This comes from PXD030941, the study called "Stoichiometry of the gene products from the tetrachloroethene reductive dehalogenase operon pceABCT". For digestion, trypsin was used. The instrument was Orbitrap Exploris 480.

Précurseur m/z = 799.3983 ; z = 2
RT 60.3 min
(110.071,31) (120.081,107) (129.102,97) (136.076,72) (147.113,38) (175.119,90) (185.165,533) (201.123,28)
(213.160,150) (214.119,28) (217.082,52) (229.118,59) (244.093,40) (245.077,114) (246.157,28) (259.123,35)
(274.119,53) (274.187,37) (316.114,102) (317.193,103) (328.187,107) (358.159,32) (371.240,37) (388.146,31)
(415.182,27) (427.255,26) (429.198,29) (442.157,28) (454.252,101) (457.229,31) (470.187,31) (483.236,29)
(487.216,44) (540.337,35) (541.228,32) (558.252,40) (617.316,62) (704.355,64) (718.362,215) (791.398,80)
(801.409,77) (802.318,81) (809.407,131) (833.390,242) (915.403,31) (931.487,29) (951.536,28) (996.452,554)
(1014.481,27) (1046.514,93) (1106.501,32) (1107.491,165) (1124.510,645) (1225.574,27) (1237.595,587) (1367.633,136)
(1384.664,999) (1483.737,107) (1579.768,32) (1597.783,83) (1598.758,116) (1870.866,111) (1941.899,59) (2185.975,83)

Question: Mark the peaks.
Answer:
| m/z | ion |
|---|---|
| 175.12 | y1+ +R |
| 246.16 | y2+ +A |
| 317.19 | y3+ +A |
| 454.25 | y4+ +H |
| 617.32 | y5+ +Y |
| 718.36 | y6+ +T |
| 833.39 | y7+ +D |
| 996.45 | y8+ +Y |
| 1124.51 | y9+ +Q |
| 1237.60 | y10+ +L |
| 1384.66 | y11+ +F |
| 1483.74 | y12+ +V |
| 214.12 | b2+ +NV |
| 1106.50 | y9-H2O+ |
| 1107.49 | y9-NH3+ |
| 1367.63 | y11-NH3+ |
| 1597.78 | precursor+ |
| 217.08 | int. DT |
| 110.07 | immonium H |
| 120.08 | immonium F |
| 136.08 | immonium Y |

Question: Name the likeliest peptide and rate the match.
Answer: NVFLQYDTYHAAR (probable)

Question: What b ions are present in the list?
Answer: b2.

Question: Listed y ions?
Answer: y1, y2, y3, y4, y5, y6, y7, y8, y9, y10, y11 and y12.

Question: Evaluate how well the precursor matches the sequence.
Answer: The mass error is +8.5 ppm, as the calculated m/z is 799.3915.

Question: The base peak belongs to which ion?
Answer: The ion observed at m/z 1384.664 is y11+. It represents the last 11 residues (FLQYDTYHAAR), charge 1+.